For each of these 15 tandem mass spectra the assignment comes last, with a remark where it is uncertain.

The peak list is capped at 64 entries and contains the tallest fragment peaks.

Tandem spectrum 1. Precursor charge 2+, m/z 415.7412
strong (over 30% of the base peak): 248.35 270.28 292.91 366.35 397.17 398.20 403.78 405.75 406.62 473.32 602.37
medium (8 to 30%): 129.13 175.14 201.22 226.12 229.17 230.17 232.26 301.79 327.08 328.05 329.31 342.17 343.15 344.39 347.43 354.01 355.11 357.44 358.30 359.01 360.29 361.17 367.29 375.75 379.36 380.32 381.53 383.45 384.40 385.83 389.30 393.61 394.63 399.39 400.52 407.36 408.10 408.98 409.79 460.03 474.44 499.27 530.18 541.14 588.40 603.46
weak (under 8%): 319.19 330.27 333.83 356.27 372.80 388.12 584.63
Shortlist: unidentified
Neutral mass: 829.468 Da

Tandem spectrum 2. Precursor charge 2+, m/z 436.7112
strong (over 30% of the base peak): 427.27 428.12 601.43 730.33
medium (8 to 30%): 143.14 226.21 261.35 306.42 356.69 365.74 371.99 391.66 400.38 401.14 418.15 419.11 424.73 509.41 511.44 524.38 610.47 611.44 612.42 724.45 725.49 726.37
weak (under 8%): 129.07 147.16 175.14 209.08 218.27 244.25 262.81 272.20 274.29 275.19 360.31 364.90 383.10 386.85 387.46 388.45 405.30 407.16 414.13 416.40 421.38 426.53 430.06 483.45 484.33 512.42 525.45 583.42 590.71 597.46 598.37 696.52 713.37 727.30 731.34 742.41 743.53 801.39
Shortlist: {"AAEYYQK": "likely, 65%", "anything else": "long shot, 35%"}
Neutral mass: 871.408 Da
Interpreted peaks: 147.16 (y1+), 275.19 (y2+), 601.43 (y4+), 730.33 (y5+), 365.74 (y5++), 801.39 (y6+), 401.14 (y6++), 143.14 (b2+), 272.20 (b3+), 598.37 (b5+), 726.37 (b6+), 713.37 (y5-NH3+), 244.25 (a3+), 427.27 (prec-H2O++), 727.30 (b6+ isotope), 731.34 (y5+ isotope)

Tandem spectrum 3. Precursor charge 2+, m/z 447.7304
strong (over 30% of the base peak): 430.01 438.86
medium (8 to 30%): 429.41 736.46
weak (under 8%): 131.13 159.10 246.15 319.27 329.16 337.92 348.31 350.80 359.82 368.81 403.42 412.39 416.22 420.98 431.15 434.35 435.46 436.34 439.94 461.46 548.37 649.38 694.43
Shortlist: not identified
Neutral mass: 893.446 Da

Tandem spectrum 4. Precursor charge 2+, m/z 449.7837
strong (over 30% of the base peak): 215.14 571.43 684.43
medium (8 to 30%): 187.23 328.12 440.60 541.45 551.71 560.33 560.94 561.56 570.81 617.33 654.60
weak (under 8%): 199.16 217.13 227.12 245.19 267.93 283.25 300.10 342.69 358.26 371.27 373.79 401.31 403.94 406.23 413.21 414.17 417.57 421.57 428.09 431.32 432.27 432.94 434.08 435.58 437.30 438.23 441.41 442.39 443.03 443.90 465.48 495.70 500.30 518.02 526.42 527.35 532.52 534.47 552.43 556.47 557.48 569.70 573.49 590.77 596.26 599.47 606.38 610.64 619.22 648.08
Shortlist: unassigned
Neutral mass: 897.553 Da

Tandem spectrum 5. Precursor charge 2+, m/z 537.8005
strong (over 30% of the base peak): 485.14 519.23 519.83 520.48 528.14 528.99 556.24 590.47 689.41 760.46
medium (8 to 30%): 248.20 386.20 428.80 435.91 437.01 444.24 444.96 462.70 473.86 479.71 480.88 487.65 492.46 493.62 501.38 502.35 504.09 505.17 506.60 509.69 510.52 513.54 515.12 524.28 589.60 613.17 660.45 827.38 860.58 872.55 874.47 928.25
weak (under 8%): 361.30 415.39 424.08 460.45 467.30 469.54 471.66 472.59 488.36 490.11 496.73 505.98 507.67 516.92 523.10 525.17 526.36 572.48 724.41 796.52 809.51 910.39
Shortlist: {"DARAAAGTLTK": "very likely, 95%"}
Elemental formula: C44H79N15O16
Precursor error: +3.3 ppm
Explained intensity: 26%
Backbone bonds with an ion: 6 of 10
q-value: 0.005
Neutral mass: 1073.586 Da
Interpreted peaks: 248.20 (y2+), 361.30 (y3+), 519.23 (y5+), 590.47 (y6+), 485.14 (b5+), 556.24 (b6+), 613.17 (b7+), 827.38 (b9+), 928.25 (b10+), 444.24 (y4-H2O+), 467.30 (b5-H2O+), 809.51 (b9-H2O+), 910.39 (b10-H2O+), 386.20 (a4+)

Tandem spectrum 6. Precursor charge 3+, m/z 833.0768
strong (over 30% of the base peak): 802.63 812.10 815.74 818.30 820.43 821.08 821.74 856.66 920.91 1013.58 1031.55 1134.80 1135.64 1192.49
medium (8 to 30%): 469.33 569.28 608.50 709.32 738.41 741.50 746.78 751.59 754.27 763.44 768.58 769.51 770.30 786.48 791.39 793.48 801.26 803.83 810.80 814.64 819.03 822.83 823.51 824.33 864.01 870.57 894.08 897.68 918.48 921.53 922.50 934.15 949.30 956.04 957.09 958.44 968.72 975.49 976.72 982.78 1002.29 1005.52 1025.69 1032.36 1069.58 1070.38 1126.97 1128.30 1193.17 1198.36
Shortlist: none found
Neutral mass: 2496.209 Da

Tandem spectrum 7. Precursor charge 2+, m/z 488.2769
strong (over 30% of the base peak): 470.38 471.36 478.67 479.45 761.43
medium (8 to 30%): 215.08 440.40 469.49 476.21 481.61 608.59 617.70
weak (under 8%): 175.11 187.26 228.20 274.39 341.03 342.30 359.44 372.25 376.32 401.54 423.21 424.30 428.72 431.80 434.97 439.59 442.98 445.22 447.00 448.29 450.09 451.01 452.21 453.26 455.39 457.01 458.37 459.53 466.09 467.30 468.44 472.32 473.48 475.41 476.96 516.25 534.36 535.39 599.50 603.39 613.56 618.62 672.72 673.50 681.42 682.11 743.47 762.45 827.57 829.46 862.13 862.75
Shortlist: {"ITGTINTQK": "toss-up, 60%", "anything else": "toss-up, 40%"}
Neutral mass: 974.539 Da
Interpreted peaks: 376.32 (y3+), 603.39 (y5+), 761.43 (y7+), 215.08 (b2+), 829.46 (b8+), 743.47 (y7-H2O+), 479.45 (prec-H2O++), 762.45 (y7+ isotope)

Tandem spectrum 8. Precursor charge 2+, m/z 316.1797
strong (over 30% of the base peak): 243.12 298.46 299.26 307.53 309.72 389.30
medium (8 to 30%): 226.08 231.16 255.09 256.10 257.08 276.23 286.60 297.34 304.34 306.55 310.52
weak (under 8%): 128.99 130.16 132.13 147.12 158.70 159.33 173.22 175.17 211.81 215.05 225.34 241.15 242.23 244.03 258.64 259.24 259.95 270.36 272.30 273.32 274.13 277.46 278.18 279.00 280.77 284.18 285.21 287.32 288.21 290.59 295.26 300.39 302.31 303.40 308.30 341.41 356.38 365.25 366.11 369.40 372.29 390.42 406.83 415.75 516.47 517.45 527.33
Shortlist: no peptide assigned
Neutral mass: 630.345 Da

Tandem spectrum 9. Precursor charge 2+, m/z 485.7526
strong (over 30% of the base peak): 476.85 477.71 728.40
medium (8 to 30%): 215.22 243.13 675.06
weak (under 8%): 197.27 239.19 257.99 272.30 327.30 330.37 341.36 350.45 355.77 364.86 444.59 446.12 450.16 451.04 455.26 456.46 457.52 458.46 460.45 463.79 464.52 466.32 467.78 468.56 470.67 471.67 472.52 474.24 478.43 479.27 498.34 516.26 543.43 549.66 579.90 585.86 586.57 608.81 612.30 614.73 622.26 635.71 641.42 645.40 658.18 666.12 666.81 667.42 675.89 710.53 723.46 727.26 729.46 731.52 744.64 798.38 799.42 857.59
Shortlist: unidentified
Neutral mass: 969.491 Da

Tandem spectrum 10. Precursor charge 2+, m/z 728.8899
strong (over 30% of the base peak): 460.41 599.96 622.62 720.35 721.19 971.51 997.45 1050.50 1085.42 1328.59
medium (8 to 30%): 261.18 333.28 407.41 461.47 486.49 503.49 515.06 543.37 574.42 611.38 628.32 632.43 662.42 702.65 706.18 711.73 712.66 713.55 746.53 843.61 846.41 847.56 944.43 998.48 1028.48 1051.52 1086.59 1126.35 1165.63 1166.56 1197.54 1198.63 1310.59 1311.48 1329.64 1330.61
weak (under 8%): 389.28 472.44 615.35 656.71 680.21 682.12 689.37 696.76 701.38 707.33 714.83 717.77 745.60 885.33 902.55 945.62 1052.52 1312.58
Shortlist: none found
Neutral mass: 1455.765 Da

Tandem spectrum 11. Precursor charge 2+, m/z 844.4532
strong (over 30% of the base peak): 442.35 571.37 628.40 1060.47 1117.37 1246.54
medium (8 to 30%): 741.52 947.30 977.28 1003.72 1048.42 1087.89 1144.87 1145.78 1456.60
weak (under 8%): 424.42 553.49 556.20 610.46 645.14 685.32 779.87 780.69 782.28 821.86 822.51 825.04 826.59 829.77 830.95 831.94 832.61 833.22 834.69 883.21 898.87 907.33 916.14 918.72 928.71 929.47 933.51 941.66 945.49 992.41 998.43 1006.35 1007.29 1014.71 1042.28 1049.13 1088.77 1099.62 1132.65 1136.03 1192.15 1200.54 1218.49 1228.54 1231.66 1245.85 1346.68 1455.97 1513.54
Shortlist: {"DLIDVEYVLGEPIGR": "near certain, 98%"}
Elemental formula: C76H122N18O25
Precursor error: +5.3 ppm
Explained intensity: 74%
Backbone bonds with an ion: 9 of 14
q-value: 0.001
Neutral mass: 1686.892 Da
Interpreted peaks: 442.35 (y4+), 571.37 (y5+), 628.40 (y6+), 741.52 (y7+), 1003.72 (y9+), 1132.65 (y10+), 1231.66 (y11+), 1346.68 (y12+), 556.20 (b5+), 685.32 (b6+), 947.30 (b8+), 1060.47 (b9+), 1117.37 (b10+), 1246.54 (b11+), 1456.60 (b13+), 424.42 (y4-H2O+), 610.46 (y6-H2O+), 822.51 (y8-H2O+), 929.47 (b8-H2O+), 1099.62 (b10-H2O+), 1228.54 (b11-H2O+)

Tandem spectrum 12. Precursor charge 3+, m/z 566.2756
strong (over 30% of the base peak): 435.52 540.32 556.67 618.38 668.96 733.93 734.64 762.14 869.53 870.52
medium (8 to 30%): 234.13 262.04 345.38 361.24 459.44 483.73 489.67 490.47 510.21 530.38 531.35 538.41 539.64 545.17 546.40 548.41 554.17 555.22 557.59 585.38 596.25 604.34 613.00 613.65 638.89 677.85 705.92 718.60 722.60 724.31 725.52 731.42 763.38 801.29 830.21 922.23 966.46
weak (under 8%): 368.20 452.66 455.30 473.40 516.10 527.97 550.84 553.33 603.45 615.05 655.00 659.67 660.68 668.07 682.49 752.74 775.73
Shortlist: unknown
Neutral mass: 1695.805 Da

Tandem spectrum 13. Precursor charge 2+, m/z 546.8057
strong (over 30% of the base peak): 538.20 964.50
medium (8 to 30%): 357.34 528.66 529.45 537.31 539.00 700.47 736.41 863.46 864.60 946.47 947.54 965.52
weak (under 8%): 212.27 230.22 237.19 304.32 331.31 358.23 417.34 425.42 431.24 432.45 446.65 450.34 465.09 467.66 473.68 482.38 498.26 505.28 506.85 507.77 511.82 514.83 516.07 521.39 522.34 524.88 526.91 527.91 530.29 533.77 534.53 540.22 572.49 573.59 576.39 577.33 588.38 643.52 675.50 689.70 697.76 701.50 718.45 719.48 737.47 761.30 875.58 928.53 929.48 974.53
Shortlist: no reliable match
Neutral mass: 1091.597 Da

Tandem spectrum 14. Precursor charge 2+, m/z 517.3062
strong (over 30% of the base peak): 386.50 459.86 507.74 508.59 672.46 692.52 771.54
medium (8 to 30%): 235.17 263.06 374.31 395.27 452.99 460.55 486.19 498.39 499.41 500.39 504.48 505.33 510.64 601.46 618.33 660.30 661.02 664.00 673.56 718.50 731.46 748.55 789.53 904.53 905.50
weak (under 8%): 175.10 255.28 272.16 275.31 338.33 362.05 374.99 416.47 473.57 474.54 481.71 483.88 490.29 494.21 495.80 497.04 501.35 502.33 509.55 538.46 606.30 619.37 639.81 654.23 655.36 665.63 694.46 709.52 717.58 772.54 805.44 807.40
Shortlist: {"DFVANIVKK": "very likely, 90%"}
Elemental formula: C48H80N12O13
Precursor error: +1.0 ppm
Explained intensity: 43%
Backbone bonds with an ion: 6 of 8
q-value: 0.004
Neutral mass: 1032.598 Da
Interpreted peaks: 275.31 (y2+), 374.31 (y3+), 601.46 (y5+), 672.46 (y6+), 771.54 (y7+), 386.50 (y7++), 459.86 (y8++), 263.06 (b2+), 362.05 (b3+), 660.30 (b6+), 235.17 (a2+), 731.46 (a7+), 508.59 (prec-H2O++), 673.56 (y6+ isotope), 772.54 (y7+ isotope)

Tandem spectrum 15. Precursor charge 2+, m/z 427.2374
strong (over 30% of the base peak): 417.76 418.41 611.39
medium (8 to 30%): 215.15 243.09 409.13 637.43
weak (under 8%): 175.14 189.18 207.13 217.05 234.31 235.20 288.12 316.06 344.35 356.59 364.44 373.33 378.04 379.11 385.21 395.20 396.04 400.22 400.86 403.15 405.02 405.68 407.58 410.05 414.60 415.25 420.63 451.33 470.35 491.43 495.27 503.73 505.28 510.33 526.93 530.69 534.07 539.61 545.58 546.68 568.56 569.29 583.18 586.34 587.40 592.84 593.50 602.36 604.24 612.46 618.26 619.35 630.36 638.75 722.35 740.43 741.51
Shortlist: {"IETYISK": "long shot, 35%", "anything else": "likely, 65%"}
Neutral mass: 852.460 Da
Interpreted peaks: 234.31 (y2+), 611.39 (y5+), 740.43 (y6+), 243.09 (b2+), 602.36 (b5-H2O+), 215.15 (a2+), 418.41 (prec-H2O++), 612.46 (y5+ isotope), 741.51 (y6+ isotope)

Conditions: The study covers Bathymodiolus thermophilus and Bathymodiolus azoricus. The sample was digested using trypsin. Fragment masses are of low resolution, good to about 0.5 m/z.